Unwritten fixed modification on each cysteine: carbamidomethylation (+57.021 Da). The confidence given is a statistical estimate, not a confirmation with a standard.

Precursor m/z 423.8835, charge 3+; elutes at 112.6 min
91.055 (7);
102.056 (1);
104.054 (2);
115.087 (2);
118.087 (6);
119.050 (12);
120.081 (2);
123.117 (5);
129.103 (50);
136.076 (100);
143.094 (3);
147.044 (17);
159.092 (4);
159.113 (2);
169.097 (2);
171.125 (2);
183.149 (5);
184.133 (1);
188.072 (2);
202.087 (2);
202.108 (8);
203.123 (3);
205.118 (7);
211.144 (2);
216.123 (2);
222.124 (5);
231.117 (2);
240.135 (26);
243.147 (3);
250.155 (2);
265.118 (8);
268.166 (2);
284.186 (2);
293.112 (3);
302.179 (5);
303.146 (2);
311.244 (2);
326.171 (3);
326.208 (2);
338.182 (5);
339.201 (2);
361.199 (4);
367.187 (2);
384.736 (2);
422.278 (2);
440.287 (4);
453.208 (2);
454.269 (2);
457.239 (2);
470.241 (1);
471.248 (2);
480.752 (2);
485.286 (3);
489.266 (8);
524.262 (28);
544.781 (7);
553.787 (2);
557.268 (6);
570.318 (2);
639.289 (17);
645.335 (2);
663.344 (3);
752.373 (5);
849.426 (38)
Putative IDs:
* YEKPLDYRW, 0.99
Molecular formula: C61H84N14O16; Calculated monoisotopic mass: 1268.6190 Da; Bonds covered: 7 of 8; From protein: E3 ubiquitin-protein ligase HECTD3 (HECTD3, Q5T447); Residues: 512-520; Organism: Homo sapiens; Residues whose order the peaks leave open: R8-W9
Fragment ions: 102.056 [Imm-E] | 136.076 [Imm-Y] | 159.092 [Imm-W] | 183.149 [internal PL-CO] | 211.144 [internal PL] | 265.118 [a2] | 293.112 [b2] | 326.171 [internal PLD] | 361.199 [y2] | 454.269 [internal KPLD] | 480.752 [y7-NH3++] | 489.266 [y7++] | 524.262 [y3] | 544.781 [y8-H2O++] | 553.787 [y8++] | 639.289 [y4] | 645.335 [internal PLDYR] | 752.373 [y5] | 849.426 [y6]

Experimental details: The sample material stems from Homo sapiens. Peptide fragmentation: HCD.